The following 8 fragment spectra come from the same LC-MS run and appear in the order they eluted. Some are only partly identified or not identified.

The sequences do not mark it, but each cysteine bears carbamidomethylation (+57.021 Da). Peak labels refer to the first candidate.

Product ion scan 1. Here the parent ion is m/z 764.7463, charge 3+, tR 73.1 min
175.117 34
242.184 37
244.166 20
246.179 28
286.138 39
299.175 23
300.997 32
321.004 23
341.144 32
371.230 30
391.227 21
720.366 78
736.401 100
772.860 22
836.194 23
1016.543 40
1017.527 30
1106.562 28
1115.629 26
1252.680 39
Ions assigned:
246.18	y2
1016.54	y9
1115.63	y10
1252.68	y11
242.18	b2
371.23	b3
286.14	internal VAD
Call: IKESASYLFHVADIQETIVK at M+1
Probability correct: 90%
Calculated mass: 2290.2209 Da
Share of listed intensity explained: 34%

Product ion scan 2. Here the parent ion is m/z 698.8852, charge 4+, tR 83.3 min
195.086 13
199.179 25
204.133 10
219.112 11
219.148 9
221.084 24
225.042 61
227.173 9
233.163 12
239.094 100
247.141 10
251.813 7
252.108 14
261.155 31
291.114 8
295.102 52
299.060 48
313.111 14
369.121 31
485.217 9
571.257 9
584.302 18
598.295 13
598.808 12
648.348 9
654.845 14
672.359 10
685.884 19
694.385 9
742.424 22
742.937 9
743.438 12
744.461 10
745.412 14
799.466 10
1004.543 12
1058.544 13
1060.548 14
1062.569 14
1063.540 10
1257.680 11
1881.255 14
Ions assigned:
204.13	y2
261.16	y3
1257.68	y12
685.88	y13^2+
742.42	y14^2+
227.17	b2
672.36	b6
1058.54	b10
598.30	b11^2+
654.85	b12^2+
199.18	a2
694.39	parent-NH3^4+
Call: LLGHNHIGSEHLLLGLLREEEGIGGK at M+1
Probability correct: 90%
Calculated mass: 2790.5141 Da
Share of listed intensity explained: 24%

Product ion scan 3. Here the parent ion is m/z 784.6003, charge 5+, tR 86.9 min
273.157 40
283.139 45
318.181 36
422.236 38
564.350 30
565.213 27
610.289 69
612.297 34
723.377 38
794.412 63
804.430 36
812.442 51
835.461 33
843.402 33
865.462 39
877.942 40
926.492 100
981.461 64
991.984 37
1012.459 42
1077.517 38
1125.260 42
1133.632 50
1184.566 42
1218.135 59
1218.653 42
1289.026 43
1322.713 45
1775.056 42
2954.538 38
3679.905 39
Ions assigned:
564.35	y4
835.46	y7
1133.63	y10
804.43	y14^2+
926.49	y16^2+
1322.71	y25^2+
318.18	b3
283.14	internal PGGA
422.24	internal PIPGG
Call: GFLEVETPMMHPIPGGATAKPFVTHHNALGVDLYLR at M+3
Probability correct: 60%

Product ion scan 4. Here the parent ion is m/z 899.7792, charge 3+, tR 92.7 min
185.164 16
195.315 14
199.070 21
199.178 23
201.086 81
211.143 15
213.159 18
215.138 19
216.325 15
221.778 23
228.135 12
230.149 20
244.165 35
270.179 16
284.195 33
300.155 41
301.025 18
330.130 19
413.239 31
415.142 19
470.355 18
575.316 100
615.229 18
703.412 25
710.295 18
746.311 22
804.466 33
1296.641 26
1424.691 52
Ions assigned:
244.17	y2
575.32	y5
703.41	y6
804.47	y7
1296.64	y11
1424.69	y13
201.09	b2
330.13	b3
746.31	b7
615.23	b6-H2O
215.14	internal TI
230.15	internal TK
284.20	internal IIG
300.16	internal GLE
413.24	internal IGLE
Call: AEESDTIIGLELGADDYVTKPFSPK at M+2
Probability correct: 90%
Calculated mass: 2694.3276 Da
Share of listed intensity explained: 69%

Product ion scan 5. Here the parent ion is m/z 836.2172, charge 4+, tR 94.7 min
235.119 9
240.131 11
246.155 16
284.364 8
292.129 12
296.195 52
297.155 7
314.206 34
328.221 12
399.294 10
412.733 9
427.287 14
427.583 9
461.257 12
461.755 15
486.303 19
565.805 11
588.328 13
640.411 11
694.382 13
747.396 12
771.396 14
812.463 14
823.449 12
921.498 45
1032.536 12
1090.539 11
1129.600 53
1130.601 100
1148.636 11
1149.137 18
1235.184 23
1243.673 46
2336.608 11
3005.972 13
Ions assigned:
588.33	y4
412.73	y6^2+
921.50	y7
461.26	y7^2+
694.38	y12^2+
1148.64	y21^2+
823.45	y23^3+
461.76	y7^2+ isotope
1149.14	y21^2+ isotope
Call: LEYGALLLATGASPIRLDVPGAQLPHVHYLR at M+1
Probability correct: 60%

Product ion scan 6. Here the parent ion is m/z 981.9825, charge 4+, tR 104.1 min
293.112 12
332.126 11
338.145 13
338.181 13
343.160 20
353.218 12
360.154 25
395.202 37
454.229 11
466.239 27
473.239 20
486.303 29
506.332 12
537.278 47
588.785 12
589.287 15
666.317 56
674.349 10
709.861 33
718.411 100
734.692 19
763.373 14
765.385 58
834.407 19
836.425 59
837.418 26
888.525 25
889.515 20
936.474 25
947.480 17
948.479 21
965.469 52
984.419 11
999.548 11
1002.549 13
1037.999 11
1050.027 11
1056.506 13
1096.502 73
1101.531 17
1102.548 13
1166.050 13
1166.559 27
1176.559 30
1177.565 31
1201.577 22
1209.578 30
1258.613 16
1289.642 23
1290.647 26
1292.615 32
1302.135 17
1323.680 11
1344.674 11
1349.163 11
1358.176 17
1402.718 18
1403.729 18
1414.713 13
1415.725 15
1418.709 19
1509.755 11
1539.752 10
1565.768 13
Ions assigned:
338.18	y2
395.20	y3
466.24	y4
537.28	y5
666.32	y6
765.39	y7
836.43	y8
965.47	y9
1096.50	y10
1209.58	y11
674.35	b14^2+
1418.71	b15
709.86	b15^2+
936.47	b19^2+
1101.53	b22^2+
734.69	b22^3+
1166.05	b23^2+
1201.58	b24^2+
1358.18	b27^2+
1414.71	b28^2+
1292.62	b26-H2O^2+
1349.16	b27-H2O^2+
332.13	internal MEA
343.16	internal AVGD
454.23	internal PDLQ
1166.56	b23^2+ isotope
Call: KKGLSTAVGDEGGFAPDLQSNEEALSLIMEAVEAAGYR at M+1
Probability correct: 90%
Calculated mass: 3922.9259 Da
Share of listed intensity explained: 51%

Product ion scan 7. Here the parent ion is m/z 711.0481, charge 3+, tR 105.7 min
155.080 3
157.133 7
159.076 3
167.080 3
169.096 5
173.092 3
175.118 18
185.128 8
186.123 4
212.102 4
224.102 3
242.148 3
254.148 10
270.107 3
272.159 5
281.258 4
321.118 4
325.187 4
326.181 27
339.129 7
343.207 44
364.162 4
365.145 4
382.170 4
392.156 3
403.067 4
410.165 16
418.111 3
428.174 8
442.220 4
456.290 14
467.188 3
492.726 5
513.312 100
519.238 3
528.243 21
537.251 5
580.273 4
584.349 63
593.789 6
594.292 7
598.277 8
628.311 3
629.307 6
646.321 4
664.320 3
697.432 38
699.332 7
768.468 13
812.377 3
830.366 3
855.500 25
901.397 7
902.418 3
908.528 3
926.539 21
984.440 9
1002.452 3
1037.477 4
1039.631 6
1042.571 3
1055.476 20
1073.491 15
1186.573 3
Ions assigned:
175.12	y1
343.21	y3
456.29	y4
513.31	y5
584.35	y6
697.43	y7
768.47	y8
855.50	y9
926.54	y10
270.11	b3
428.17	b5
598.28	b7
699.33	b8
326.18	y3-NH3
908.53	y10-H2O
339.13	b4-H2O
410.17	b5-H2O
467.19	b6-H2O
580.27	b7-H2O
155.08	internal GP
157.13	internal AI-CO
159.08	internal SA
169.10	internal PA
173.09	internal AT
185.13	internal AI
242.15	internal AGI
254.15	internal GIT-H2O
272.16	internal GIT
Call: DGPSAGITM[Oxidation]ATAIASALAGIPAR at M+3
Probability correct: 90%
Calculated mass: 2127.0994 Da
Share of listed intensity explained: 71%

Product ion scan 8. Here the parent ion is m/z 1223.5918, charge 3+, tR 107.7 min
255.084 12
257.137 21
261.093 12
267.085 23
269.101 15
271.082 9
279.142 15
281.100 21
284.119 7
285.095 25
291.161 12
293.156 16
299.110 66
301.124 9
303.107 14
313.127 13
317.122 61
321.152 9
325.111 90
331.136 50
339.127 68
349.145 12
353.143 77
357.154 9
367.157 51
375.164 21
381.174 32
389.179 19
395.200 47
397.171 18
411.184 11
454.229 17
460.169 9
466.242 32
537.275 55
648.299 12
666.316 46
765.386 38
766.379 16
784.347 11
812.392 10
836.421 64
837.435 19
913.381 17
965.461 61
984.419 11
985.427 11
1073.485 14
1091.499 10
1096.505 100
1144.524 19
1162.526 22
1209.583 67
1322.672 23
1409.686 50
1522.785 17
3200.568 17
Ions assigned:
395.20	y3
466.24	y4
537.28	y5
666.32	y6
765.39	y7
836.42	y8
965.46	y9
1096.51	y10
1209.58	y11
1322.67	y12
1409.69	y13
1522.79	y14
1091.50	b12
1162.53	b13
321.15	y2-NH3
648.30	y6-H2O
1073.49	b12-H2O
1144.52	b13-H2O
454.23	internal PDLQ
Call: GLSTAVGDEGGFAPDLQSNEEALSLIMEAVEAAGYR at M+1
Probability correct: 70%
Other candidates: GLSTAVGDEGGFAPDLQSN[Deamidated]EEALSLIMEAVEAAGYR (prob. 15%)
A deamidated peptide is hard to tell from a heavier isotope of the unmodified one.

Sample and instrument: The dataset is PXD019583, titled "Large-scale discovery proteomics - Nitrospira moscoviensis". In terms of species, the sample is from Nitrospira moscoviensis. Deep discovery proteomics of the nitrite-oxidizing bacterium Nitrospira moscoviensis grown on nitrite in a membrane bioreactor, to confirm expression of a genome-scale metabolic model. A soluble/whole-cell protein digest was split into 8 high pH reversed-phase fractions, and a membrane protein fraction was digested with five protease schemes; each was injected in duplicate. Sample conditions: run type: fraction series; strain: M-1; genome: NZ_CP011801.1; material: cells; medium: NOB mineral salts medium with nitrite; setting: membrane bioreactor, steady state; extract: soluble protein fraction, high pH reversed-phase fractionated; fraction: high pH fraction 8. Peptides were generated by digestion with trypsin. Mass spectrometer used: Q Exactive.